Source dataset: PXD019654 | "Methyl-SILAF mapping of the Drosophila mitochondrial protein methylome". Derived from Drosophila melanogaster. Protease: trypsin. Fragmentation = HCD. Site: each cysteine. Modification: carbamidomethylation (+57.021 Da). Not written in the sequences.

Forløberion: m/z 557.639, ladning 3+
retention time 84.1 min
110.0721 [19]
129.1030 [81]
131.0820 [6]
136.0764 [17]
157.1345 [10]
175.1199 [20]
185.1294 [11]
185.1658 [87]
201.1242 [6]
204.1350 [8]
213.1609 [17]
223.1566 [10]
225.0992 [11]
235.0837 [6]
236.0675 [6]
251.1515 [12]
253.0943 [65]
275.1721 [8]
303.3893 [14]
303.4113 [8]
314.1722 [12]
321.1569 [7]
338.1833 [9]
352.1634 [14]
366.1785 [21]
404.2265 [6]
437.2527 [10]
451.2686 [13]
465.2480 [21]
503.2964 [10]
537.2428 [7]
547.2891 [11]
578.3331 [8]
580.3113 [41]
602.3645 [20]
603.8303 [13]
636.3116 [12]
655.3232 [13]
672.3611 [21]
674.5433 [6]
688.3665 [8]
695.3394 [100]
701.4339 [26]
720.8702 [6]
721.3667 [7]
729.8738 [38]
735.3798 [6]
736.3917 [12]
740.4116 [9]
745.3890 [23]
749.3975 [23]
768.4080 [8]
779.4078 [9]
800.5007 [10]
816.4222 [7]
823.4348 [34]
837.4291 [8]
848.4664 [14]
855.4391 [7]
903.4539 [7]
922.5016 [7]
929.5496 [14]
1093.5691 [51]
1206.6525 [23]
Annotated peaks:
| m/z | ion |
|---|---|
| 175.1199 | y1 |
| 338.1833 | y2 |
| 451.2686 | y3 |
| 580.3113 | y4 |
| 695.3394 | y5 |
| 823.4348 | y6 |
| 922.5016 | y7 |
| 1093.5691 | y9 |
| 547.2891 | y9^2+ |
| 1206.6525 | y10 |
| 603.8303 | y10^2+ |
| 672.3611 | y11^2+ |
| 729.8738 | y12^2+ |
| 779.4078 | y13^2+ |
| 213.1609 | b2 |
| 465.2480 | b4 |
| 578.3331 | b5 |
| 749.3975 | b7 |
| 848.4664 | b8 |
| 321.1569 | y2-17 |
| 720.8702 | y12-18^2+ |
| 721.3667 | y12-17^2+ |
| 185.1658 | a2 |
| 437.2527 | a4 |
| 223.1566 | internal HI-28 |
| 225.0992 | internal DH-28 |
| 251.1515 | internal HI |
| 253.0943 | internal DH |
| 352.1634 | internal VDH |
| 366.1785 | internal DHI |
| 110.0721 | immonium H |
| 136.0764 | immonium Y |
Best match: LVDHIGNVKDELYR
Chance of being right: 99%
Modified residues: none
Chemical formula: C74H119N21O23
Calculated mass: 1669.8788 Da
Bond coverage: 12 of 13
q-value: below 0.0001
Protein match: MICOS complex subunit Mic60 (Mitofilin, P91928)
Measured neutral mass: 1669.895 Da